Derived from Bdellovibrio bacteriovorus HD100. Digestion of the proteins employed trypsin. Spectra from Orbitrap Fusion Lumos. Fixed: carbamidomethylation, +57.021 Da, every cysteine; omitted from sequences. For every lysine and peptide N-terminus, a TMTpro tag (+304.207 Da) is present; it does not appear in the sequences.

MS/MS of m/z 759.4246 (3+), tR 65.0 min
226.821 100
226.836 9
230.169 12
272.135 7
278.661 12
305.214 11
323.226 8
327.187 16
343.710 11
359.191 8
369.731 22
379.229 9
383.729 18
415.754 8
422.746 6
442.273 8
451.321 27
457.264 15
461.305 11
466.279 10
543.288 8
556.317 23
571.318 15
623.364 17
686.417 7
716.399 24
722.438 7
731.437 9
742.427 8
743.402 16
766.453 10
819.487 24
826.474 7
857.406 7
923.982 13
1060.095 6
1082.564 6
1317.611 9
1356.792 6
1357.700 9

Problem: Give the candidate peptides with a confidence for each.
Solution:
1. HNPLFLDSTQPVGDK (confident, 99%)

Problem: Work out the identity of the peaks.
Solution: 278.661 is b2^2; 305.214 is intact tag; 327.187 is b3^2; 383.729 is b4^2; 442.273 is b1; 451.321 is y1; 457.264 is b5^2; 556.317 is b2; 571.318 is b7^2; 623.364 is y3; 722.438 is y4; 766.453 is b4; 819.487 is y5

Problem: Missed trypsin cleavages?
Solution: Missed cleavages: none.

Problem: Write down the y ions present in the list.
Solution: y1, y3, y4 and y5.

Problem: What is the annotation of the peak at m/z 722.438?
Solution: The ion observed at m/z 722.438 is y4. It represents the last 4 residues (VGDK), charge 1+.

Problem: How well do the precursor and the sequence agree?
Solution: Expected m/z 759.4225; deviation +2.7 ppm.